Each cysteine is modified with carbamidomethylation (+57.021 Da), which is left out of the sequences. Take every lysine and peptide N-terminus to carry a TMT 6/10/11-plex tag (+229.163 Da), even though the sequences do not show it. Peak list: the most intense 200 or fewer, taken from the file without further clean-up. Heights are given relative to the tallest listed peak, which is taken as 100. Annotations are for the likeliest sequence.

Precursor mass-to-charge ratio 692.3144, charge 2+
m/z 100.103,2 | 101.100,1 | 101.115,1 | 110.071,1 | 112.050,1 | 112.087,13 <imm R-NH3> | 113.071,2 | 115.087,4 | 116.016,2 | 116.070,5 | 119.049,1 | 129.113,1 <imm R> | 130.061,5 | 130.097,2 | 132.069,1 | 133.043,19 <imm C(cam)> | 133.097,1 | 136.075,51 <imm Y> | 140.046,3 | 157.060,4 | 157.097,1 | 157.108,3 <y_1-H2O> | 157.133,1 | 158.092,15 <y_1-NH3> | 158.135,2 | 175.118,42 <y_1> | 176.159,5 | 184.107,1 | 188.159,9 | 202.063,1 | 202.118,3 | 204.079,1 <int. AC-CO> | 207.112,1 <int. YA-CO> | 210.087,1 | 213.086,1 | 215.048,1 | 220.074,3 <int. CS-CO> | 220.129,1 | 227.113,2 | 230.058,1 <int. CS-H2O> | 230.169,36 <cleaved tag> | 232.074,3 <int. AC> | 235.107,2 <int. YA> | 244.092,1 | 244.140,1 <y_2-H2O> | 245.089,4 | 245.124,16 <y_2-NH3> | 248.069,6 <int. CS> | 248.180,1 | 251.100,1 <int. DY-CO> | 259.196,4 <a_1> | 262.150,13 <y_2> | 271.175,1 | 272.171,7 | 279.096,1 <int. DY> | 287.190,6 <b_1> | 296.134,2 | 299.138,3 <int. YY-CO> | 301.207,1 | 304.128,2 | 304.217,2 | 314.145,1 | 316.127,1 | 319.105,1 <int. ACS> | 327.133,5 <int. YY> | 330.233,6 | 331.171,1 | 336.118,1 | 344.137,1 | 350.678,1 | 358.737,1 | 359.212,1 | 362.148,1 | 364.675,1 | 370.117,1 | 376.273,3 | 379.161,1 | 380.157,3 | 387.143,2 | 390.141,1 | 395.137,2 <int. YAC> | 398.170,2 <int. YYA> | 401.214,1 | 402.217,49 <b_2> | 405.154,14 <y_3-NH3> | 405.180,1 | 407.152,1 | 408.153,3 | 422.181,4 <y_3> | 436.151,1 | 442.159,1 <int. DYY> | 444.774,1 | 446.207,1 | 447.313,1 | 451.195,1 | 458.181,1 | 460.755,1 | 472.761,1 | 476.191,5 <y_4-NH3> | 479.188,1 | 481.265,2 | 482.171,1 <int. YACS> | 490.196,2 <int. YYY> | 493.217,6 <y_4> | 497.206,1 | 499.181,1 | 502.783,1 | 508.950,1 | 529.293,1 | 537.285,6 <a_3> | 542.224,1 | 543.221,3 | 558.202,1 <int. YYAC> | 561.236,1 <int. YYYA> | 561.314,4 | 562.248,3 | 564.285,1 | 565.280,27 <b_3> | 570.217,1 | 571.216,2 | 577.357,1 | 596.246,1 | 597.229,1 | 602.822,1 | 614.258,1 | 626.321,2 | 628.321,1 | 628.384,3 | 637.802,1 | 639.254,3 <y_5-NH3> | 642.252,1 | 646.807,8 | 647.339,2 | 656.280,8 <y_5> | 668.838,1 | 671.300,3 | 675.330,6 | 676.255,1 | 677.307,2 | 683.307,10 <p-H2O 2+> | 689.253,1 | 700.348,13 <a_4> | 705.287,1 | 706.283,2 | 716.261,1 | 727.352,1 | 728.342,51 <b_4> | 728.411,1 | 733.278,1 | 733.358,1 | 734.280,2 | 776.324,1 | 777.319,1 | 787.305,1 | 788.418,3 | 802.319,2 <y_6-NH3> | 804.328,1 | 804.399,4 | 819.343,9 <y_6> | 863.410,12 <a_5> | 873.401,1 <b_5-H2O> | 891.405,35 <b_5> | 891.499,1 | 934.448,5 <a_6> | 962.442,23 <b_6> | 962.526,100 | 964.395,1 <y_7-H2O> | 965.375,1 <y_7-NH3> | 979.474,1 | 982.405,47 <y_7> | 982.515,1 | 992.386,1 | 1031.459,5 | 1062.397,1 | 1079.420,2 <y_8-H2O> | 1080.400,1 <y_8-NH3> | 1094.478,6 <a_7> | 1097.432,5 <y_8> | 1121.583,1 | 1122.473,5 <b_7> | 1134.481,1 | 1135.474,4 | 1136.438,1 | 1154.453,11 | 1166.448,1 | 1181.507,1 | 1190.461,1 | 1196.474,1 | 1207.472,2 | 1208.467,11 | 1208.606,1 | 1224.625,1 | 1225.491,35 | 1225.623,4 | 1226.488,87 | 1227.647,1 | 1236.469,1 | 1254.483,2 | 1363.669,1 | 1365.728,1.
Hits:
#1 GDYYYACSR [0.99]
Mods: only the fixed ones | Mass error: +1.1 ppm | Backbone bonds with an ion: 8 of 8 | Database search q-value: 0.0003 | From protein: Protein DD3-3 (NEMVEDRAFT_v1g237252, A7SGR6) | Measured neutral mass: 1382.614 Da

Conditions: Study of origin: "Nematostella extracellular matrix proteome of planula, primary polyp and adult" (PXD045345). Sample source (organism): Nematostella vectensis. Sample details: material: decellularized mesoglea (extracellular matrix). The protease here was trypsin. Data were collected on Q Exactive.